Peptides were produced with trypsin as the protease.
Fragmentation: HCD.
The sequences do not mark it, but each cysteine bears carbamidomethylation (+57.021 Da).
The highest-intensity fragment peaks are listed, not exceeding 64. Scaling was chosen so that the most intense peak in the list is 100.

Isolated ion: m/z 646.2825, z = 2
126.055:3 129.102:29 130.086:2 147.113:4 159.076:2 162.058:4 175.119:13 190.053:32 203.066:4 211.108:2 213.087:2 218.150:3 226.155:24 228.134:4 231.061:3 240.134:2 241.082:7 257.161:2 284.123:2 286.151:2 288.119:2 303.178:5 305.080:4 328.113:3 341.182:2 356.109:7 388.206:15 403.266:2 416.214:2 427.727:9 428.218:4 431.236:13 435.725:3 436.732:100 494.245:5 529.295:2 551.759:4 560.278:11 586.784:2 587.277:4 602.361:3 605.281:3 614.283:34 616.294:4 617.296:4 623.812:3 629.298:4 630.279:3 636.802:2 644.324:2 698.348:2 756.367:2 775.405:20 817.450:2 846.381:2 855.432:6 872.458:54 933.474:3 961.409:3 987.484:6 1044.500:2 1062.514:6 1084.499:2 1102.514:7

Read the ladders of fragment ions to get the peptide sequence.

The precursor is at m/z 646.2825, its charge is 2+, and its neutral mass is 1290.550 Da.

Series: y; read from: C-terminus; start: water plus a proton (19.018):
y1 175.119: +156.101 = R
y2 303.178: +128.059 = Q
y3 431.236: +128.058 = Q
y4 560.278: +129.042 = E
y6 775.405: +215.127 = tentatively K + S, order unknown
y7 872.458: +97.053 = P
y8 987.484: +115.026 = D
y9 1102.514: +115.030 = D
Between the last y ion and the whole peptide (MH+): 189.04 = M(+15.99) with the terminal +42.01

From the N-terminus, the b series, with one proton (1.007) as its origin:
b1 190.053: +189.046 = M(+15.99) with the terminal +42.01
b2 305.080: +115.027 = D

Partial sequence: [Acetyl]-M[Oxidation]DDP[gap 215.127]EQQR.

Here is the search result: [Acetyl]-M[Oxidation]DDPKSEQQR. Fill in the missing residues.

KS accounts for the 215.127 gap (calc. 215.127).
Its calculated mass is 1290.551 Da, and the precursor gives 1290.550.

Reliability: high
Fragment ions: 162.058 -> a_1; 175.119 -> y_1; 190.053 -> b_1; 203.066 -> internal-DD-CO; 213.087 -> internal-DP; 226.155 -> internal-PK; 231.061 -> internal-DD; 241.082 -> b_2-CH4SO; 286.151 -> y_2-NH3; 303.178 -> y_2; 305.080 -> b_2; 328.113 -> internal-DDP; 341.182 -> internal-DPK; 356.109 -> b_3-CH4SO; 388.206 -> y_6(2+); 427.727 -> y_7-H2O(2+); 428.218 -> y_7-NH3(2+); 431.236 -> y_3; 436.732 -> y_7(2+); 494.245 -> y_8(2+); 551.759 -> y_9(2+); 560.278 -> y_4; 614.283 -> parent-CH4SO(2+); 629.298 -> y_5-H2O; 630.279 -> y_5-NH3; 698.348 -> internal-PKSEQQ; 775.405 -> y_6; 855.432 -> y_7-NH3; 872.458 -> y_7; 987.484 -> y_8; 1084.499 -> y_9-H2O; 1102.514 -> y_9